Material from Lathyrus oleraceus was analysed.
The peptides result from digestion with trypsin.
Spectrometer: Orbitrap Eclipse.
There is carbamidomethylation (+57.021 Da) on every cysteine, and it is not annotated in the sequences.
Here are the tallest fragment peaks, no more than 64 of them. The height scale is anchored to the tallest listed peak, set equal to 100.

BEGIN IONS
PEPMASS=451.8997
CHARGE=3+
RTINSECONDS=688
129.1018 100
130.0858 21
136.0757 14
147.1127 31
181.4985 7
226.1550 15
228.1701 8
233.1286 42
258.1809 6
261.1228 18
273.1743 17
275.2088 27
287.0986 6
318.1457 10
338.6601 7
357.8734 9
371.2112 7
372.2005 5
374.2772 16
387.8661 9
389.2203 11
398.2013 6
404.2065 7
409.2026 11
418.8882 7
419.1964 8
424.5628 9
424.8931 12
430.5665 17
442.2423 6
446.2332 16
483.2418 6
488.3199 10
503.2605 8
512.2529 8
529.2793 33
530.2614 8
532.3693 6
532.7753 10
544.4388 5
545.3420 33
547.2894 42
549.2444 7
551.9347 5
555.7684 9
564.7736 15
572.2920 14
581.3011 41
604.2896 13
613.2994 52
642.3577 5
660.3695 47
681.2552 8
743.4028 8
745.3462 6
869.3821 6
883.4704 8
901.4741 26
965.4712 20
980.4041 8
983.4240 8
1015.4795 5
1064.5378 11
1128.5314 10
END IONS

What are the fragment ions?
147.1127	y1 +K
275.2088	y2 +K
374.2772	y3 +V
488.3199	y4 +N
545.3420	y5 +G
273.1743	y5 2+
660.3695	y6 +D
404.2065	y7 2+ +M(ox)
965.4712	y9 +GT
483.2418	y9 2+
1128.5314	y10 +Y
564.7736	y10 2+
613.2994	y11 2+ +P
409.2026	y11 3+
226.1550	b2 +KP
389.2203	b3 +Y
547.2894	b5 +GT
604.2896	b11 2+
129.1018	y1-H2O
130.0858	y1-NH3
258.1809	y2-NH3
642.3577	y6-H2O
743.4028	y7-CH4SO
901.4741	y9-CH4SO
1064.5378	y10-CH4SO
532.7753	y10-CH4SO 2+
555.7684	y10-H2O 2+
581.3011	y11-CH4SO 2+
371.2112	b3-H2O
529.2793	b5-H2O
530.2614	b5-NH3
338.6601	b6-H2O 2+
430.5665	precursor-CH4SO 3+
228.1701	VK internal
233.1286	PY-CO internal
261.1228	PY internal
287.0986	DGN internal
318.1457	PYG internal
419.1964	PYGT internal
681.2552	PYGTM(ox)D internal
136.0757	imm(Y)

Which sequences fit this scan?
KPYGTM(ox)DGNVKK
Est. probability: 0.99